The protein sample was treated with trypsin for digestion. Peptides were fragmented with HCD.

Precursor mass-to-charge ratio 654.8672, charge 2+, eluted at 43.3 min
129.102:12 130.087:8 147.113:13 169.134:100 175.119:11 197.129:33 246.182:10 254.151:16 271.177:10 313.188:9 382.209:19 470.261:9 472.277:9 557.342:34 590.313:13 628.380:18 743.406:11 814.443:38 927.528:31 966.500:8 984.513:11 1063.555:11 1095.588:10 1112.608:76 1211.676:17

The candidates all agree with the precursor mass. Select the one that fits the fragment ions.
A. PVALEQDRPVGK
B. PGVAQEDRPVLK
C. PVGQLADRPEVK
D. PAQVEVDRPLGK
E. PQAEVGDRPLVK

Answer: C
Looking at matched b and y ions, we get 4 for A, 3 for B, 13 for C, 2 for D and 4 for E.

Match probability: 99%
Annotation:
129.10  y1-18
130.09  y1-17
147.11  y1
169.13  a2
197.13  b2
246.18  y2
254.15  b3
313.19  internal-QLA
382.21  b4
472.28  y4
628.38  y5
743.41  y6
814.44  y7
927.53  y8
1063.56  b10
1095.59  y10-17
1112.61  y10
1211.68  y11